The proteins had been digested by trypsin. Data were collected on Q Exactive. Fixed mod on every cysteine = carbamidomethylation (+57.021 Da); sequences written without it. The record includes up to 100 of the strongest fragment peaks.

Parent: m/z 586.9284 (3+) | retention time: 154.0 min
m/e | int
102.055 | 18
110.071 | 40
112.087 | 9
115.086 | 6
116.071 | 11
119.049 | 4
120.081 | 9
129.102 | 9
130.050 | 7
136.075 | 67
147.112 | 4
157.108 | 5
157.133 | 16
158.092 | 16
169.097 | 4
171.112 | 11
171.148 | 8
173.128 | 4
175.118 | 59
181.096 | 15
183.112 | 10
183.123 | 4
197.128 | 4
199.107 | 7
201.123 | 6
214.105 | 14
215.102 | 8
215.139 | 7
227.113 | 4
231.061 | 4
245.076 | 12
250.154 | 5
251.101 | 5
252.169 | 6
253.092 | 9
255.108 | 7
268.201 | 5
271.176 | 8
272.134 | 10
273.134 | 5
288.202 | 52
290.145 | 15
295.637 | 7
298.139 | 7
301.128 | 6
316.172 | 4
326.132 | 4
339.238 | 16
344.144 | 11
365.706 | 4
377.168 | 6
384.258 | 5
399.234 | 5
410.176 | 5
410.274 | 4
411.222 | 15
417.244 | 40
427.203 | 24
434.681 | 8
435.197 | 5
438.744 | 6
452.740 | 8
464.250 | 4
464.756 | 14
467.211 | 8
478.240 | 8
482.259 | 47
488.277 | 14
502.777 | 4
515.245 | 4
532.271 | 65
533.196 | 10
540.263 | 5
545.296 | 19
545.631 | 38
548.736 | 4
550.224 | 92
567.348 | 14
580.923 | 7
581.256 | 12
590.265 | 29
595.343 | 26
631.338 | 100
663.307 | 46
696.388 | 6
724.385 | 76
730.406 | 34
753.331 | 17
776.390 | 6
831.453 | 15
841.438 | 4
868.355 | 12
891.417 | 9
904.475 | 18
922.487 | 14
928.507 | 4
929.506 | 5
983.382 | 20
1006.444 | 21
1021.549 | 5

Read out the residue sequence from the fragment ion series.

Neutral precursor mass: 1757.763 Da, from m/z 586.9284 at charge 3+.

y series | from C-terminus | start H2O + H+ (19.018):
y1 175.118: +156.100 = R
y2 290.145: +115.027 = D
y3 427.203: +137.058 = H
y4 590.265: +163.062 = Y
y5 753.331: +163.066 = Y
y6 868.355: +115.024 = D
y7 983.382: +115.027 = D
Beyond the last y ion, up to the whole peptide (MH+): 775.39 = a gap (residues unknown)

b series, N-terminal end first, starting from the mass of a proton (1.007):
b2 272.134: +271.127 = a gap that fits D + R (order open)
b3 435.197: +163.063 = Y
b4 550.224: +115.027 = D
b5 663.307: +113.083 = L/I
b6 776.390: +113.083 = L/I
b7 891.417: +115.027 = D
b8 1006.444: +115.027 = D

Result: [271.127 Da]YDLLDDYYHDR, incomplete where a mass is shown. Read L as L or I.

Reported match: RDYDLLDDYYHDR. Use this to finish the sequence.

Gap 271.127 -> RD (271.128)
The whole peptide comes to 1757.765 Da, against 1757.763 measured.

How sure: 99%
Fragment assignments: 110.071 imm H, 112.087 imm R-NH3, 136.075 imm Y, 157.108 y1-H2O, 158.092 y1-NH3, 175.118 y1, 214.105 y3++, 255.108 b2-NH3, 272.134 b2, 290.145 y2, 295.637 y4++, 344.144 LDD internal, 377.168 y5++, 410.176 y3-NH3, 427.203 y3, 434.681 y6++, 435.197 b3, 533.196 b4-NH3, 548.736 y8++, 550.224 b4, 580.923 precursor-H2O+++, 581.256 precursor-NH3+++, 590.265 y4, 663.307 b5, 753.331 y5, 776.390 b6, 868.355 y6, 891.417 b7, 983.382 y7, 1006.444 b8